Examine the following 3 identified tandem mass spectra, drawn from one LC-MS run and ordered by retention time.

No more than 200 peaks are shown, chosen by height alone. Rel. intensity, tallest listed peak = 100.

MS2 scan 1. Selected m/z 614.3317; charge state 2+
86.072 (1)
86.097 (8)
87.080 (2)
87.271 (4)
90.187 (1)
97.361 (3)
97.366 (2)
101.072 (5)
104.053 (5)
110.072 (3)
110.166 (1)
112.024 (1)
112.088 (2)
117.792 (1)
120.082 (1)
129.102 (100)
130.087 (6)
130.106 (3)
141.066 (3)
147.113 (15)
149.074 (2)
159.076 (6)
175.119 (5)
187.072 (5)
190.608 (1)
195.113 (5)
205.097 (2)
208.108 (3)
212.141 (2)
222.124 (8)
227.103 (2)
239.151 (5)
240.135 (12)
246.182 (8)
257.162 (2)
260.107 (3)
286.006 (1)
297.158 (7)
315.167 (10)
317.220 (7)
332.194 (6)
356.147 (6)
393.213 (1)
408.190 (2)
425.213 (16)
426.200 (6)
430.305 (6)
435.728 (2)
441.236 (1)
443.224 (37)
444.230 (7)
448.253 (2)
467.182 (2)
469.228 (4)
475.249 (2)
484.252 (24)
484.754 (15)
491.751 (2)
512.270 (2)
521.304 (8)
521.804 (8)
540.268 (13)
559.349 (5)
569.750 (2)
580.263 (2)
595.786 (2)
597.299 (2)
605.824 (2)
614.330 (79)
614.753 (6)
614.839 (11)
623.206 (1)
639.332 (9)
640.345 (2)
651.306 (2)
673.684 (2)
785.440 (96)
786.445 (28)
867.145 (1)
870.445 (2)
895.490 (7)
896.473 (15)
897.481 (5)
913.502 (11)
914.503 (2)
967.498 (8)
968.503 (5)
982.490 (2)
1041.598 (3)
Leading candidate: GEKQPEELAVK (confidence 99%)
Intensity explained: 64%
Peak assignments: immonium L/I at 86.097, immonium Q at 101.072, y1-H2O at 129.102, y1-NH3 at 130.087, y1-H2O iso1 at 130.106, y1 at 147.113, a2 at 159.076, b2 at 187.072, internal-PE at 227.103, y2 at 246.182, internal-KQ at 257.162, b3-H2O at 297.158, b3 at 315.167, y3 at 317.220, internal-PEE at 356.147, b4-H2O at 425.213, b4-NH3 at 426.200, y4 at 430.305, b4 at 443.224, b4 iso1 at 444.230, y8-H2O(2+) at 448.253, internal-PEEL at 469.228, b9(2+) at 491.751, y9(2+) at 521.304, y9(2+) iso1 at 521.804, internal-PEELA at 540.268, y5 at 559.349, precursor-NH3(2+) at 605.824, b6-H2O at 651.306, y7 at 785.440, y7 iso1 at 786.445, y8-H2O at 895.490, y8-NH3 at 896.473, y8-NH3 iso1 at 897.481, y8 at 913.502, y8 iso1 at 914.503, b9 at 982.490, y9 at 1041.598

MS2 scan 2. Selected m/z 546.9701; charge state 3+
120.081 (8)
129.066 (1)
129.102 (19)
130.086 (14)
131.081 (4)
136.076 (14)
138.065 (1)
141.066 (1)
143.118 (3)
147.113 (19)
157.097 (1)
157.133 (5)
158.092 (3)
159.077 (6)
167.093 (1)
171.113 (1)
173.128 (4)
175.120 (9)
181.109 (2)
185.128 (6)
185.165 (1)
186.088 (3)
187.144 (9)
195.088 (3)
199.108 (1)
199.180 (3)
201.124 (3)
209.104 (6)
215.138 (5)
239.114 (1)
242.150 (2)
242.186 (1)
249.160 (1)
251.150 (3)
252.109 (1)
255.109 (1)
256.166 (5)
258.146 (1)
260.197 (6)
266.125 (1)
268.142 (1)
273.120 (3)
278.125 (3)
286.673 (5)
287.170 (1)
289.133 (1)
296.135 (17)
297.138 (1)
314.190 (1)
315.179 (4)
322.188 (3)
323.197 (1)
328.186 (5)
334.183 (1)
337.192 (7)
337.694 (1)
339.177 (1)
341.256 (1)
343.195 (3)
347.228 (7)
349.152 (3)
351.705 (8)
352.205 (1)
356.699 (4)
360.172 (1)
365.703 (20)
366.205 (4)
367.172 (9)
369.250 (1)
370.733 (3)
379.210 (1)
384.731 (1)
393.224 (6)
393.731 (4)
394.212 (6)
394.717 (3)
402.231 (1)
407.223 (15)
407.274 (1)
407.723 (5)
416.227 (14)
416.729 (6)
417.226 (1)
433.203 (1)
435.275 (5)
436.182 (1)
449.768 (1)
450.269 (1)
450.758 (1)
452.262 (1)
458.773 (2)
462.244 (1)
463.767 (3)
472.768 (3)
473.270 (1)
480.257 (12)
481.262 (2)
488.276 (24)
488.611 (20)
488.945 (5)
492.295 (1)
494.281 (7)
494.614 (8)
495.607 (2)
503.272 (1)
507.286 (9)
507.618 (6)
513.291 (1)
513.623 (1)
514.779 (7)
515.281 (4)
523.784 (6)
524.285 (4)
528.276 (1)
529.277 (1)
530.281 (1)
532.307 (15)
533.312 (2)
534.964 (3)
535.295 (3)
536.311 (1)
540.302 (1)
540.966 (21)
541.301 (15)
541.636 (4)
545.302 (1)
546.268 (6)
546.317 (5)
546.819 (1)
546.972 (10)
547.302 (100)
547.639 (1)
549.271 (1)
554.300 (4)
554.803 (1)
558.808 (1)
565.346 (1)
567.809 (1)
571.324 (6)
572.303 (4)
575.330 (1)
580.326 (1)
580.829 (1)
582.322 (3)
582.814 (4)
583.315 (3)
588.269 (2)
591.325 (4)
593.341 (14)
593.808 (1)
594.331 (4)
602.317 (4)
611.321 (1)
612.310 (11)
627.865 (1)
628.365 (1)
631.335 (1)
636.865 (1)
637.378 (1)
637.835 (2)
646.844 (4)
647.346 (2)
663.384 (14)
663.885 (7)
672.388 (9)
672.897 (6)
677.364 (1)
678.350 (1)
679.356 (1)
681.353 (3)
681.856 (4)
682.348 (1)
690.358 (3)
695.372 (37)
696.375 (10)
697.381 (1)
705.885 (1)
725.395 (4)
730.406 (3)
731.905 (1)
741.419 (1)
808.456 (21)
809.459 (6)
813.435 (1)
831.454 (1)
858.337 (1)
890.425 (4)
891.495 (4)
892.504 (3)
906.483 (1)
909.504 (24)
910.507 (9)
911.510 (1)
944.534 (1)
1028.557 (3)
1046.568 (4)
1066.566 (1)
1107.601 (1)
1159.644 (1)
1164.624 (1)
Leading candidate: TGHAILHTLYGQSLK (confidence 99%)
Intensity explained: 63%
Peak assignments: y1-H2O at 129.102, y1-NH3 at 130.086, a2 at 131.081, immonium Y at 136.076, b2-H2O at 141.066, y1 at 147.113, internal-AI-CO at 157.133, internal-GQ-CO at 158.092, b2 at 159.077, internal-GH-CO at 167.093, internal-SL-CO at 173.128, internal-HA-CO at 181.109, internal-AI at 185.128, internal-GQ at 186.088, internal-TL-CO at 187.144, internal-GH at 195.088, internal-SL at 201.124, internal-HA at 209.104, internal-TL at 215.138, internal-HT at 239.114, y2-H2O at 242.186, internal-LH at 251.150, internal-GQS-H2O at 255.109, y5-NH3(2+) at 258.146, y2 at 260.197, internal-GHA at 266.125, a3 at 268.142, internal-GQS at 273.120, b3-H2O at 278.125, b3 at 296.135, b3 iso1 at 297.138, internal-HAI at 322.188, a4 at 339.177, y3 at 347.228, internal-YGQ at 349.152, b7-H2O(2+) at 356.699, b7(2+) at 365.703, b7(2+) iso1 at 366.205, b4 at 367.172, internal-GHAI at 379.210, b8-H2O(2+) at 407.223, b8-H2O(2+) iso1 at 407.723, b8(2+) at 416.227, b8(2+) iso1 at 416.729, internal-HAIL at 435.275, internal-YGQS at 436.182, a5 at 452.262, b5-H2O at 462.244, b9-H2O(2+) at 463.767, b9(2+) at 472.768, b9(2+) iso1 at 473.270, b5 at 480.257, b5 iso1 at 481.262, y13(3+) at 494.281, y13(3+) iso1 at 494.614, y14(3+) at 513.291, y14(3+) iso1 at 513.623, y9-H2O(2+) at 514.779, y9-H2O(2+) iso1 at 515.281, y9(2+) at 523.784, y9(2+) iso1 at 524.285, y5 at 532.307, y5 iso1 at 533.312, precursor-H2O(3+) at 540.966, precursor-H2O(3+) iso1 at 541.301, precursor-H2O(3+) iso2 at 541.636, precursor(3+) at 546.972, b10(2+) at 554.300, b10(2+) iso1 at 554.803, a6 at 565.346, y10-H2O(2+) at 571.324, b6-H2O at 575.330, y10(2+) at 580.326, y10(2+) iso1 at 580.829, b11(2+) at 582.814, b11(2+) iso1 at 583.315, b6 at 593.341, y11-H2O(2+) at 627.865, y11-H2O(2+) iso1 at 628.365, y11(2+) at 636.865, b12-H2O(2+) at 637.835, b12(2+) at 646.844, b12(2+) iso1 at 647.346, y12-H2O(2+) at 663.384, y12-H2O(2+) iso1 at 663.885, y12(2+) at 672.388, y6-H2O at 677.364, y6-NH3 at 678.350, b13-H2O(2+) at 681.353, b13-H2O(2+) iso1 at 681.856, b13(2+) at 690.358, y6 at 695.372, y6 iso1 at 696.375, y6 iso2 at 697.381, b7 at 730.406, y13-H2O(2+) at 731.905, y7 at 808.456, y7 iso1 at 809.459, b8-H2O at 813.435, b8 at 831.454, y8-H2O at 891.495, y8-H2O iso1 at 892.504, y8 at 909.504, y8 iso1 at 910.507, y8 iso2 at 911.510, b9 at 944.534, y9-H2O at 1028.557, y9 at 1046.568, b10 at 1107.601, y10 at 1159.644, b11 at 1164.624

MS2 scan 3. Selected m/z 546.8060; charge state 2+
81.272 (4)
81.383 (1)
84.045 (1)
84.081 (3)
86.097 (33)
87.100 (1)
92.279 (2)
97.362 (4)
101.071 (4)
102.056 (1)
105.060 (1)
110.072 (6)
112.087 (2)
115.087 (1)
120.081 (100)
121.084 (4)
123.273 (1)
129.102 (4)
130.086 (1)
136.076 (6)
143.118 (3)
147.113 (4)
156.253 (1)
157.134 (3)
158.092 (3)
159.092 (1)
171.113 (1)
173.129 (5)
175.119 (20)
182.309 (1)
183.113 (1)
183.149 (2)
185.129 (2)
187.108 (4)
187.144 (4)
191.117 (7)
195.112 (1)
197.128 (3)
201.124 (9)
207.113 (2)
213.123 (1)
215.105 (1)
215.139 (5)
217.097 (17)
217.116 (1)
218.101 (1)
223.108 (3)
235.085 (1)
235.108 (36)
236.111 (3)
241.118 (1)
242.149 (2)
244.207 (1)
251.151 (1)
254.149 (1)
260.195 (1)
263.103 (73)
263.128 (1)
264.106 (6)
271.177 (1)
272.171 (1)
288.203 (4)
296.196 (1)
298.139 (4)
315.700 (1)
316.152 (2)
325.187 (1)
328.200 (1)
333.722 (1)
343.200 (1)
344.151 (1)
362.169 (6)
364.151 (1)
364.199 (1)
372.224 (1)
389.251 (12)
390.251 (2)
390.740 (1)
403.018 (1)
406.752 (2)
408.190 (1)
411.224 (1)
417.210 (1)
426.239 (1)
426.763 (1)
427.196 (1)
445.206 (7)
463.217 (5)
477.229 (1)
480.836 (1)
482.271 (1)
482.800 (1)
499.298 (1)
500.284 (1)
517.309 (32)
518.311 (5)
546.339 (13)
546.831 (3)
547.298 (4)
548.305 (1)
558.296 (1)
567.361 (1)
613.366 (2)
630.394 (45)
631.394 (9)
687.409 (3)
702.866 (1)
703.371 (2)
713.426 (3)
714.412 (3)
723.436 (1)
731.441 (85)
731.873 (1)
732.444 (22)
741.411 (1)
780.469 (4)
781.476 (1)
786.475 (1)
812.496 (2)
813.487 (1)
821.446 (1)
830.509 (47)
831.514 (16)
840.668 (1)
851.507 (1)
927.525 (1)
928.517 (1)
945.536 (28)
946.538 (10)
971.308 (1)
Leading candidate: FDVTLQTIR (confidence 99%)
Intensity explained: 82% | Source protein: Transcriptional regulator, DeoR family (Pden_2619, A1B5B2) | Taxon: Paracoccus denitrificans
Peak assignments: immonium Q-NH3 at 84.045, immonium L/I at 86.097, immonium L/I iso1 at 87.100, immonium Q at 101.071, immonium R-NH3 at 112.087, immonium F at 120.081, immonium F iso1 at 121.084, y1-NH3 at 158.092, internal-VT-CO at 173.129, y1 at 175.119, internal-VT-H2O at 183.113, internal-DV-CO at 187.108, internal-TL-CO at 187.144, internal-TL-H2O at 197.128, internal-VT at 201.124, internal-DV at 215.105, internal-TL at 215.139, a2 at 235.108, a2 iso1 at 236.111, internal-LQ at 242.149, b2 at 263.103, b2 iso1 at 264.106, y2-NH3 at 271.177, y2 at 288.203, internal-DVT-H2O at 298.139, y5(2+) at 315.700, internal-DVT at 316.152, internal-TLQ-H2O at 325.187, internal-TLQ at 343.200, b3 at 362.169, y3-NH3 at 372.224, y3 at 389.251, y3 iso1 at 390.251, y7-H2O(2+) at 406.752, b4-H2O at 445.206, b4 at 463.217, y4-H2O at 499.298, y4-NH3 at 500.284, y4 at 517.309, y4 iso1 at 518.311, b5-H2O at 558.296, y5-NH3 at 613.366, y5 at 630.394, y5 iso1 at 631.394, y6-H2O at 713.426, y6-NH3 at 714.412, y6 at 731.441, y6 iso1 at 732.444, y7-H2O at 812.496, y7-NH3 at 813.487, y7 at 830.509, y7 iso1 at 831.514, y8-H2O at 927.525, y8-NH3 at 928.517, y8 at 945.536, y8 iso1 at 946.538

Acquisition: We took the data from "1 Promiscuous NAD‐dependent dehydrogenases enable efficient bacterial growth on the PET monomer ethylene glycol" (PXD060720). Source species: Paracoccus denitrificans SD1. Sample conditions: material: cells. Protease used: trypsin. For these measurements the instrument was Orbitrap Exploris 480 and fragmentation was done by HCD.